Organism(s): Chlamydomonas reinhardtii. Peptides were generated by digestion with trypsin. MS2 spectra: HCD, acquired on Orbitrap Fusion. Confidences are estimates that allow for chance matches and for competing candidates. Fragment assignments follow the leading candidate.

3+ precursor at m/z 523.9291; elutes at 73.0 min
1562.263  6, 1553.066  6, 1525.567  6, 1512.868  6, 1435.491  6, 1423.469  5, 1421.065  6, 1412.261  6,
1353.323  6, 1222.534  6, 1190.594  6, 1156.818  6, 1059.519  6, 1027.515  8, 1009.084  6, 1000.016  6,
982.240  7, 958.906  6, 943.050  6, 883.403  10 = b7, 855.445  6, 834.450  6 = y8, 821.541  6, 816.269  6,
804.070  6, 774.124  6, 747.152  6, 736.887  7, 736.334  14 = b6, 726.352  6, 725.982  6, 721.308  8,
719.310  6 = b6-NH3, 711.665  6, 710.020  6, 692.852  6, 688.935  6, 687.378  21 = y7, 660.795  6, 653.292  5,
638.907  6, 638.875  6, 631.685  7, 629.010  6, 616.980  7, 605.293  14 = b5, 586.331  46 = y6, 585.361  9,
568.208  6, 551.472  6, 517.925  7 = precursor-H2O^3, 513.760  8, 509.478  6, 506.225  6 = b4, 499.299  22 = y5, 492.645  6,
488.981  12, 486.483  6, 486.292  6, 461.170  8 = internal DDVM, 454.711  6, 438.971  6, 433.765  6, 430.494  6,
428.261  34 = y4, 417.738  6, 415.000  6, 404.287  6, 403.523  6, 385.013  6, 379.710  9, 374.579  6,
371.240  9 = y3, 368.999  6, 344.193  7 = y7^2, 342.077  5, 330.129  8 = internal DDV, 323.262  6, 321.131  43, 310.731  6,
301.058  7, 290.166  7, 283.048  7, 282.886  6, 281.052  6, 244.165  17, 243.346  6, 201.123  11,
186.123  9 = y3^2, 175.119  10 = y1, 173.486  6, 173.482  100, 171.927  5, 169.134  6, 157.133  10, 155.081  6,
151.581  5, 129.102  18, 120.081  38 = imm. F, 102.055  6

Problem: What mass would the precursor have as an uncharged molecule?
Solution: 1568.765 Da, found by subtracting 1.00728 from the m/z and multiplying the difference by 3.

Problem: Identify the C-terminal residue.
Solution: R, that is, arginine.

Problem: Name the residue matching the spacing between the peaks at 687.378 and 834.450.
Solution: Spacing 147.072 -> phenylalanine (F), residue mass 147.068.

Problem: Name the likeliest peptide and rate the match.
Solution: FKDDVMFTSAGPVR
Match probability: 0.99